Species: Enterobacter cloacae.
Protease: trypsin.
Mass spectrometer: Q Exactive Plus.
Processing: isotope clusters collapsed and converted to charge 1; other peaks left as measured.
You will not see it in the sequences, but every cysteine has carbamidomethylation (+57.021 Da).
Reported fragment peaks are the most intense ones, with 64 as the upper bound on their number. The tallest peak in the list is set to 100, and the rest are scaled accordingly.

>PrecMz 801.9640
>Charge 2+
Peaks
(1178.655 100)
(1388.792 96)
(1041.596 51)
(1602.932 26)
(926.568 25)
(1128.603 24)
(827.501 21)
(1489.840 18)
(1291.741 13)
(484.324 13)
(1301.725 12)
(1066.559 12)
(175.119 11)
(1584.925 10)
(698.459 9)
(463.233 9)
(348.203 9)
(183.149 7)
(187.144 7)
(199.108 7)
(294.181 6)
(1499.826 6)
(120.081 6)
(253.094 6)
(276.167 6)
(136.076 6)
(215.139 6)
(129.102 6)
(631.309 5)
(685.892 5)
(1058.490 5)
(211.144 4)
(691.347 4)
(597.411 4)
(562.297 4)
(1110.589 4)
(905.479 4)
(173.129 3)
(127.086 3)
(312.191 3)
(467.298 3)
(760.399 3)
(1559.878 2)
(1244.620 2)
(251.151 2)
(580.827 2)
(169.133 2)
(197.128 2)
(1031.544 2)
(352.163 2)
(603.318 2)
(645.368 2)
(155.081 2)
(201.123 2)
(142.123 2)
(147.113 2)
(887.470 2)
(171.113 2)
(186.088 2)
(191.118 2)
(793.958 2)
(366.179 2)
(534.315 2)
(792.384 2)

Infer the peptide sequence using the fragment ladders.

The precursor m/z of 801.9640 at charge 2+ translates to a neutral mass of 1601.913 Da.

y series, read from the C-terminus, starting from water plus a proton (19.018):
y1 175.119: +156.101 = R
y(n) 484.324: +309.205 = a gap (residues unknown)
y(n) 597.411: +113.087 = L/I
y(n) 698.459: +101.048 = T
y(n) 827.501: +129.042 = E
y(n) 926.568: +99.067 = V
y(n) 1041.596: +115.028 = D
y(n) 1178.655: +137.059 = H
y(n) 1291.741: +113.086 = L/I
y(n) 1388.792: +97.051 = P
y(n) 1489.840: +101.048 = T
Difference between MH+ and the last y ion: 113.08 = L/I

Beginning at a proton (1.007), read the b ions from the N-terminus:
b2 215.139: +214.132 = perhaps L/I + T (order unknown)
b3 312.191: +97.052 = P
b(n) 905.479: +593.288 = a gap (residues unknown)

These steps get as far as LTPLHDVETL[gap 309.205]R, leaving the gaps open. L stands for leucine or isoleucine, which have the same mass.

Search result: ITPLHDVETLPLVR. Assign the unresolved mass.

309.205 Da is PLV, whose residues add up to 309.205.
Calculated mass 1601.914 Da; observed 1601.913 Da.

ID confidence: 99%
Ions assigned:
y1	175.119
y4	484.324
y5	597.411
y6	698.459
y7	827.501
y8	926.568
y9	1041.596
y10	1178.655
y11	1291.741
y12	1388.792
y13	1489.840
b2	215.139
b3	312.191
b8	905.479
y4-17	467.298
y10-18^2+	580.827
y12-18^2+	685.892
b2-18	197.128
b3-18	294.181
b8-18	887.470
a2	187.144
p	1602.932
internal-TP-28	171.113
internal-PL-28	183.149
internal-TP	199.108
internal-PL	211.144
internal-LH	251.151
internal-HD	253.094
internal-PLH	348.203
internal-HDV	352.163
internal-LHD	366.179
internal-PLHD	463.233
internal-PLHDV	562.297
internal-PLHDVE	691.347